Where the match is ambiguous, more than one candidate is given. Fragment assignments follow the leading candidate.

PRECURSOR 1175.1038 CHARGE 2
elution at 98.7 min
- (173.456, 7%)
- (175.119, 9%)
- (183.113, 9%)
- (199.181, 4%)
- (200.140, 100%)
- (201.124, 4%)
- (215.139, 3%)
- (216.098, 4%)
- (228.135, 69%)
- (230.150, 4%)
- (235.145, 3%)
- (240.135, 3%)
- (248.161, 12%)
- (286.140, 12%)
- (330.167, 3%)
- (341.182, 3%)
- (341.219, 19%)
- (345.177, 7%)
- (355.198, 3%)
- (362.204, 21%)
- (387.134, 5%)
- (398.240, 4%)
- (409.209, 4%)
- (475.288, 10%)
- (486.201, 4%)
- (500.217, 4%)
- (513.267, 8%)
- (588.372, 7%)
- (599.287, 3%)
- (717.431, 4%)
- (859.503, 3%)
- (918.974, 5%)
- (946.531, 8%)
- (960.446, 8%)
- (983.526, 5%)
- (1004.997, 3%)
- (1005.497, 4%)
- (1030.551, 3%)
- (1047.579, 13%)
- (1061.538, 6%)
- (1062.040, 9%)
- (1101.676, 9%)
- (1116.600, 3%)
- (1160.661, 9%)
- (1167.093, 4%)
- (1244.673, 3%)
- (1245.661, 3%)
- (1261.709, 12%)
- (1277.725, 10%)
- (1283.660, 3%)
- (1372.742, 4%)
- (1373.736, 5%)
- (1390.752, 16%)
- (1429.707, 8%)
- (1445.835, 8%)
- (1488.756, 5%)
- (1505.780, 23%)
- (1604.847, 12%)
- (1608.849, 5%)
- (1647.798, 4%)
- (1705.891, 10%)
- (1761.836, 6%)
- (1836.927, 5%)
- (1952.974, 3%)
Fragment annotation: 200.140 a2, 228.135 b2, 1505.780 y13, 362.204 y3, 341.219 b3, 1390.752 y12, 1047.579 y9, 248.161 y2, 1604.847 y14, 1261.709 y11, 286.140 IGD internal, 475.288 y4, 1705.891 y15, 1160.661 y10, 1062.040 y19²⁺ iso1, 183.113 TV-H2O internal, 946.531 y8, 513.267 b5, 345.177 y3-NH3, 588.372 y5, 1761.836 b16, 1061.538 y19²⁺, 918.974 y16²⁺, 1373.736 y12-NH3, 1488.756 y13-NH3, 1836.927 y16, 1372.742 y12-H2O, 201.124 TV internal, 216.098 NT internal, 1005.497 y18²⁺ iso1, 398.240 b4, 230.150 y2-H2O, 859.503 y7, 1030.551 y9-NH3, 215.139 TL internal, 1004.997 y18²⁺
Ranking:
* NIIGDMTVDETLTSRDIINTK (prob. 0.99)
Elemental formula: C98H169N27O37S
Share of listed intensity explained: 77%
Bonds covered: 17 of 20
Organism: Fusobacterium nucleatum
Residues the ladder does not order: N1-I2, R15-D16, T20-K21

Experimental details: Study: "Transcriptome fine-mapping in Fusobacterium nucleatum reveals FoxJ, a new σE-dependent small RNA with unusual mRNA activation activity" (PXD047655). The sample originates from Fusobacterium nucleatum subsp. nucleatum ATCC 23726. Recorded for this sample: strain: ATCC 23726; material: cells; genome: NZ_CP028109.1. The sample was digested using trypsin. Measured on Orbitrap Fusion (HCD).